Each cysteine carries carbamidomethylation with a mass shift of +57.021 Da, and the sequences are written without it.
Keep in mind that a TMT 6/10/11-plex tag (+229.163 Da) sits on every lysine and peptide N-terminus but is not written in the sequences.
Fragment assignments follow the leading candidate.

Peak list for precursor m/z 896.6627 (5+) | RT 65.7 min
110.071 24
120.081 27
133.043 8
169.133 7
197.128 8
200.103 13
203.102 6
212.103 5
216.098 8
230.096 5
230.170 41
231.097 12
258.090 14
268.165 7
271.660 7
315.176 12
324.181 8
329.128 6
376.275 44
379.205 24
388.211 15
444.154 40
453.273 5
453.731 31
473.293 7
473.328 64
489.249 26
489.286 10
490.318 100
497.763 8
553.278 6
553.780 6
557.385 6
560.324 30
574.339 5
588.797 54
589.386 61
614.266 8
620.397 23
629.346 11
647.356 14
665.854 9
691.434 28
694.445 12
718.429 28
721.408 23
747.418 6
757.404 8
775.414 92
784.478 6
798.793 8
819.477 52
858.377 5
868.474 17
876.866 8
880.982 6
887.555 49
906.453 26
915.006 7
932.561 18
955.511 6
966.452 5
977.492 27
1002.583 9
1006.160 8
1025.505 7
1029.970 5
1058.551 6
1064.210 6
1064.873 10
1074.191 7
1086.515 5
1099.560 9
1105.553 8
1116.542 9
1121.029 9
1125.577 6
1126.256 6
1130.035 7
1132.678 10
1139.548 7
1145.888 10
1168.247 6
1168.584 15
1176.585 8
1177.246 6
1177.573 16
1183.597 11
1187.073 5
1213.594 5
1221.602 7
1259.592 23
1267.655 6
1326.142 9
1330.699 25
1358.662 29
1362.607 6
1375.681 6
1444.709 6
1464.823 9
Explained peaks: H immonium at 110.071; F immonium at 120.081; C(cam) immonium at 133.043; internal AQ at 200.103; internal TT at 203.102; internal SQ at 216.098; tag ion at 230.170; internal TE at 231.097; y(1) at 376.275; y(2)-NH3 at 473.293; b(3) at 489.286; y(2) at 490.318; b(4) at 560.324; y(3) at 589.386; b(5)-H2O at 629.346; b(5) at 647.356; y(4) at 718.429; a(6) at 747.418; b(6)-H2O at 757.404; b(6) at 775.414; y(5) at 819.477; b(7) at 906.453; y(14)++ at 915.006; y(6) at 932.561; b(8) at 977.492; y(26)+++ at 1064.210; b(9) at 1105.553; b(29)+++ at 1116.542; b(18)++ at 1125.577; y(8) at 1132.678; b(10) at 1176.585; b(23)++ at 1326.142; b(24)++ at 1375.681; y(11) at 1464.823
Possible sequences:
1. GTTASQMAQALALDKCSGN[Deamidated]GGGDVHQGFQSLLTEVNK [0.75]
Measured neutral mass: 4478.277 Da

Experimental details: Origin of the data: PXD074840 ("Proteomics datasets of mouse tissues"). Species of origin: Mus musculus. Conditions of this sample: strain: C57BL/6N; sex: male and female mixed in TMT set. The protease here was trypsin. Mass spectrometer Orbitrap Exploris 240, fragmentation HCD.